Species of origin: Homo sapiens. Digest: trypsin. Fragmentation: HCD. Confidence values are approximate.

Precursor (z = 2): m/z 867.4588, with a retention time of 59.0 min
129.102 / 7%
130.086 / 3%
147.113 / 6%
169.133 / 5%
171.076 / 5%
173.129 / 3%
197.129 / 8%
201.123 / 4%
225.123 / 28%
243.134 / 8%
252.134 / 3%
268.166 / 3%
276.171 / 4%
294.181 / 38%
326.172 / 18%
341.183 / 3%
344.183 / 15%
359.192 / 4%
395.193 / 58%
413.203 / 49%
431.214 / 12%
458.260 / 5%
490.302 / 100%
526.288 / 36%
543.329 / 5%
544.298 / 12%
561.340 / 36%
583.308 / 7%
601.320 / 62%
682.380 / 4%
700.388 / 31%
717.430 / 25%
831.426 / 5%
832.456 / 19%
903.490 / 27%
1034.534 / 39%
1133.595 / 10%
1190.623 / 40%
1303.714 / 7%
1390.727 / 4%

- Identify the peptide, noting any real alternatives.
  [Acetyl]-TVTSLGVMADGVAPVFK - 0.99

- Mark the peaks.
  y4 = 490.302 | b6 = 601.320 | b4-H2O = 413.203 | y12 = 1190.623 | y10 = 1034.534 | y2 = 294.181 | b5-H2O = 526.288 | y5 = 561.340 | b7 = 700.388 | b2-H2O = 225.123 | y9 = 903.490 | y7 = 717.430 | y8 = 832.456 | b3-H2O = 326.172 | b3 = 344.183 | b4 = 431.214 | b5 = 544.298 | y11 = 1133.595 | b2 = 243.134 | internal-PV = 197.129 | y1-H2O = 129.102 | b6-H2O = 583.308 | y13 = 1303.714 | y1 = 147.113 | internal-PV-CO = 169.133 | b8 = 831.426 | internal-VT = 201.123 | y2-H2O = 276.171 | internal-TSLG = 359.192 | b7-H2O = 682.380 | internal-VT-CO = 173.129 | internal-VAP = 268.166 | y1-NH3 = 130.086

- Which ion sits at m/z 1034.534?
  For m/z 1034.534, the assignment is y10: the last 10 residues (MADGVAPVFK), charge 1+.